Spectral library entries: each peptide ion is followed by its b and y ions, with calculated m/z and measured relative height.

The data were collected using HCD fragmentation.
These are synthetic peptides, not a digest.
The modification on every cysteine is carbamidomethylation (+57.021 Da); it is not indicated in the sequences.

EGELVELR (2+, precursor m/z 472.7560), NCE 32
175.119:180 "y1"; 187.071:100 "b2"
258.661:20 "y4++"; 288.203:480 "y2"
315.203:10 "y5++"; 316.114:100 "b3"
417.246:1000 "y3"; 516.314:950 "y4"
629.398:530 "y5"; 758.441:120 "y6"
815.462:130 "y7"

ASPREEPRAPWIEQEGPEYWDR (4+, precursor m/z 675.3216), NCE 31
159.076:20 "b2"; 175.119:210 "y1"
256.129:10 "b3"; 290.146:100 "y2"
320.148:20 "y4++"; 426.551:30 "b11+++"
433.196:440 "y6++"; 461.706:120 "y7++"
476.225:320 "y3"; 497.757:40 "b9++"
541.273:10 "b5"; 546.283:30 "b10++"
592.960:30 "b15+++"; 639.323:1000 "b11++"
670.315:140 "b6"; 695.865:830 "b12++"
760.386:820 "b13++"; 768.331:210 "y5"
824.416:330 "b14++"; 865.384:360 "y6"
888.937:200 "b15++"; 917.448:270 "b16++"
922.405:360 "y7"; 1030.495:40 "b18++"
1051.448:130 "y8"; 1179.506:40 "y9"

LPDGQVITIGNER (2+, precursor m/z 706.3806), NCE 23
475.226:333 "y4"; 610.320:333 "b6"
649.839:1000 "y12++"; 689.358:500 "y6"
723.404:167 "b7"; 802.442:500 "y7"
901.510:167 "y8"

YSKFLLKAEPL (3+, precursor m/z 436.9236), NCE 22
132.102:300 "y1"; 229.155:280 "y2"
251.103:60 "b2"; 279.168:40 "y5++"
335.710:90 "y6++"; 392.252:60 "y7++"
476.287:30 "b8++"; 526.266:40 "b4"
529.834:30 "y9++"; 540.808:1000 "b9++"
557.329:110 "y5"; 573.350:130 "y10++"
589.334:770 "b10++"; 639.350:90 "b5"
670.413:360 "y6"; 752.434:70 "b6"
783.497:190 "y7"

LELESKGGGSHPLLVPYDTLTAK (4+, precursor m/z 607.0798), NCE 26
147.113:20 "y1"; 218.150:20 "y2"
243.134:360 "b2"; 267.168:10 "y5++"
319.198:60 "y3"; 356.218:40 "b3"
432.282:50 "y4"; 435.898:100 "b13+++"
436.230:60 "b9++"; 454.740:1000 "y8++"
473.593:170 "b14+++"; 485.261:50 "b4"
504.274:40 "y9++"; 506.616:20 "b15+++"
533.329:130 "y5"; 538.966:10 "b16+++"
548.275:80 "b11++"; 572.293:20 "b5"
596.801:40 "b12++"; 647.686:30 "y19+++"
648.356:400 "y6"; 653.344:290 "b13++"
665.884:50 "y12++"; 690.700:30 "y20+++"
700.388:20 "b6"; 709.886:950 "b14++"
728.395:340 "y21+++"; 759.420:890 "b15++"
771.409:150 "y22+++"; 811.420:220 "y7"
863.462:40 "y17++"; 889.478:10 "b17++"
908.472:660 "y8"; 946.991:20 "b18++"
971.026:20 "y19++"; 1007.541:50 "y9"
1095.543:40 "b11"; 1120.625:50 "y10"
1330.762:10 "y12"

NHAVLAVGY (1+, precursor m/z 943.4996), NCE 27
252.109:260 "b2"; 323.146:590 "b3"
422.215:790 "b4"; 535.299:480 "b5"
606.336:1000 "b6"; 705.404:800 "b7"
762.426:180 "b8"

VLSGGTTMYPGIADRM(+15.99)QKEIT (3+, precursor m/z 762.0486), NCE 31
120.066:30 "y1"; 213.160:1000 "b2"
233.150:40 "y2"; 300.192:150 "b3"
357.213:20 "b4"; 414.235:20 "b5"
461.245:10 "y7++"; 490.287:50 "y4"
515.282:20 "b6"; 639.330:40 "y11++"
687.856:600 "y12++"; 747.371:20 "b8"
760.382:30 "b15++"; 765.381:20 "y6"
769.388:320 "y13++"; 834.908:190 "y14++"
885.432:240 "y15++"; 935.956:90 "y16++"
961.977:30 "b18++"; 964.466:120 "y17++"
992.977:190 "y18++"; 1036.509:720 "y8"
1093.035:30 "y20++"; 1107.546:100 "y9"
1220.630:20 "y10"; 1277.652:40 "y11"
1374.705:460 "y12"; 1537.768:70 "y13"